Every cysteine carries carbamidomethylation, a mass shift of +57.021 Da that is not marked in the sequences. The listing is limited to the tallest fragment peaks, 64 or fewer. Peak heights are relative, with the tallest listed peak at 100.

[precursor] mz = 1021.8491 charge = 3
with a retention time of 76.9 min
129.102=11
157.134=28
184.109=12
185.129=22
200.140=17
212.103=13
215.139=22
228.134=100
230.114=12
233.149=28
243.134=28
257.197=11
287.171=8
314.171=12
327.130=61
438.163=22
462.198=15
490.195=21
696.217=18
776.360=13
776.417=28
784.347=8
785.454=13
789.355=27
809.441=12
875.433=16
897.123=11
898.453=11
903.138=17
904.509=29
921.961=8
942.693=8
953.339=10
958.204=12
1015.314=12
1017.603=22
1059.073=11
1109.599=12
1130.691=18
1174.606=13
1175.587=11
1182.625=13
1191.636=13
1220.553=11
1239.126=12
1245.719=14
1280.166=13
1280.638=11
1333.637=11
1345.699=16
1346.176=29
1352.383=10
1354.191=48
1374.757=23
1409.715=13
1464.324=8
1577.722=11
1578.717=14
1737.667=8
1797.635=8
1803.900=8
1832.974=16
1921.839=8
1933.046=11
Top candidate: (carb)-AIEPNDYTGKVSEEIEDIIKKGETQTL (0.90)
PTMs: carbamylation on the N-terminus
Molecular formula: C132H215N33O50
Calculated monoisotopic mass: 3062.5296 Da
Mass error: -1.3 ppm
Intensity explained: 47%
Backbone bonds with an ion: 12 of 26
Protein match: Gamma-glutamylcyclotransferase (GGCT, O75223)
Order taken from the database: A1-I2, P4-Y7, G9-V11, S12-I15, K21-Q25, T26-L27
Fragment ions: b2 at 228.134 | internal PND at 327.130 | y24++ at 1354.191 | y8 at 904.509 | y2 at 233.149 | y7 at 776.417 | y12 at 1374.757 | y2-H2O at 215.139 | y9 at 1017.603 | internal PNDY at 490.195 | y10 at 1130.691 | a2 at 200.140 | y16 at 1832.974 | y24-NH3++ at 1345.699 | y11 at 1245.719 | y21-NH3++ at 1182.625 | y25-H2O++ at 1409.715 | y20++ at 1109.599 | y19++ at 1059.073 | internal TGK at 287.171

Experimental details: The sample was taken from Homo sapiens. Conditions of this sample: clinical group: histologically normal; time: fetal; material: ovary; extract: basic reversed-phase peptide fractionation; method: basic reversed-phase fractionation, LTQ Orbitrap Elite; fraction: 11. Fragmentation by HCD.